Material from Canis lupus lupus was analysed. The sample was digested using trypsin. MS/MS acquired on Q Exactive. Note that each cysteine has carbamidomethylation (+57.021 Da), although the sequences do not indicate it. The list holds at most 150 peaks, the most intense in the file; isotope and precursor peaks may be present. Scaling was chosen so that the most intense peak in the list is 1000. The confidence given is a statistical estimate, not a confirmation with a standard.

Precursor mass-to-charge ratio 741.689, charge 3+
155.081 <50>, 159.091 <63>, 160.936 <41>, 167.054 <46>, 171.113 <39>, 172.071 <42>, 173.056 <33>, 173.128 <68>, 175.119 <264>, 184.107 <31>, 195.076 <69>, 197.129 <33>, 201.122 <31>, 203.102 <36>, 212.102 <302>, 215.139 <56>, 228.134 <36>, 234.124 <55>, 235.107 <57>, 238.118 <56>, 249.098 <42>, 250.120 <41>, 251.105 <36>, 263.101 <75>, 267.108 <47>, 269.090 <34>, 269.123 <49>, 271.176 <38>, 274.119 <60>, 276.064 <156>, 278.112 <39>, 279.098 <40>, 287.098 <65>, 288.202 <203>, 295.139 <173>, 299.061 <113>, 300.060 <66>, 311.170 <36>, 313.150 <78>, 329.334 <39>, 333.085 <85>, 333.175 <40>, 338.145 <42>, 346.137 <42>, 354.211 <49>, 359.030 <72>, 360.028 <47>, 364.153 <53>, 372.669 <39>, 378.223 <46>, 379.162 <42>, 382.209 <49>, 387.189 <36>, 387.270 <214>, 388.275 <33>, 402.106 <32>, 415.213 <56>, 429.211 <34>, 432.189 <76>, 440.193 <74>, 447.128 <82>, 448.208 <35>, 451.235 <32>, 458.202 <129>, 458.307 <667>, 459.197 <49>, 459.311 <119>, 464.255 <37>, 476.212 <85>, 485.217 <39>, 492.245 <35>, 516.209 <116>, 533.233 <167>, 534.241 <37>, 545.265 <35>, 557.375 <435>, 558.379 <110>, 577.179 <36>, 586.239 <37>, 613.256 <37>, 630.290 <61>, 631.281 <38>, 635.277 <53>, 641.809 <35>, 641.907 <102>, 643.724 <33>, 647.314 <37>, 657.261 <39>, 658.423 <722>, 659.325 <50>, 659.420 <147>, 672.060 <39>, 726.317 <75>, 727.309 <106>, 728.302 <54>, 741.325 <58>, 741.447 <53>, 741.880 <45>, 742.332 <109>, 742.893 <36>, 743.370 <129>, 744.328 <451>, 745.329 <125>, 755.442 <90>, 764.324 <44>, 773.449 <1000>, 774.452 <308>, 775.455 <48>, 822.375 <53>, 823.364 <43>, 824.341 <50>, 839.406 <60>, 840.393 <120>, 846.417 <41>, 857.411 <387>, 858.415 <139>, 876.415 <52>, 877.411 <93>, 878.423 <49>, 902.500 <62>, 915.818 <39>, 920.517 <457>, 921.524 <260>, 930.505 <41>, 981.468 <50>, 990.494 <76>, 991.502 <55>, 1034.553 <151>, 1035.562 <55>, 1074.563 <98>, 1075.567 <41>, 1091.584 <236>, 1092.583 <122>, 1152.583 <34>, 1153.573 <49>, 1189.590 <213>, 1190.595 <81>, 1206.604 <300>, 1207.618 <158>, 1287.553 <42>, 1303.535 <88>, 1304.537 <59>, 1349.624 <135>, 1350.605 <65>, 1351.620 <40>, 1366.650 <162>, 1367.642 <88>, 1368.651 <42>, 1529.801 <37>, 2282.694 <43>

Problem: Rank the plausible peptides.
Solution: NPTYGPNICDGNFDTVAVLR
Confidence in the match: 98%
Competing matches: none found

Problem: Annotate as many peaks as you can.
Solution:
ion	m/z
y7+	773.449
y6+	658.423
y4+	458.307
y8+	920.517
b7+	744.328
y5+	557.375
b8+	857.411
y7+ M+1	774.452
b2+	212.102
y11+	1206.604
y1+	175.119
y8+ M+1	921.524
y10+	1091.584
y3+	387.270
y11-NH3+	1189.590
y2+	288.202
b3-H2O+	295.139
b5+	533.233
internal CD	276.064
y9+	1034.553
b8+ M+1	858.415
b4-H2O+	458.202
b7+ M+1	745.329
y10+ M+1	1092.583
b8-NH3+	840.393
y4+ M+1	459.311
b5-NH3+	516.209
y5+ M+1	558.379
b7-NH3+	727.309
y10-NH3+	1074.563
y7-H2O+	755.442
b12+	1303.535
internal CDG	333.085
b4+	476.212
internal CDGN	447.128
y11-NH3+ M+1	1190.595
b3+	313.150
internal YGPN	432.189
b7-H2O+	726.317
internal FD	263.101
b2-NH3+	195.076
internal TV-CO	173.128
internal DGN	287.098
y8-H2O+	902.500
b6+	630.290
b8-H2O+	839.406
internal IC	274.119
b12+ M+1	1304.537
internal FD-CO	235.107
y9+ M+1	1035.562
internal GP	155.081
internal GPN	269.123
internal GPNI	382.209
y7+ M+2	775.455
y7-H2O++	378.223
internal GN	172.071
y10-NH3+ M+1	1075.567
internal PNICDG	657.261
internal PNIC	485.217
internal VA	171.113
y2-NH3+	271.176
b6-NH3+	613.256
b5+ M+1	534.241
internal DTVA	387.189
internal NI	228.134
internal DG	173.056
y3+ M+1	388.275
internal TV	201.122
a2+	184.107

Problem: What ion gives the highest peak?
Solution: The signal at m/z 773.449 corresponds to y7+, namely the last 7 residues (DTVAVLR), charge 1+.

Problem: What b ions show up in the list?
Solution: b2, b3, b4, b5, b6, b7, b8 and b12.

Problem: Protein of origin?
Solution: Matrix metalloproteinase-14 (MMP14, A0A8C0NSG8), residues 310 to 329 (shared; other genes: 2).

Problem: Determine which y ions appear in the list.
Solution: y1, y2, y3, y4, y5, y6, y7, y8, y9, y10 and y11.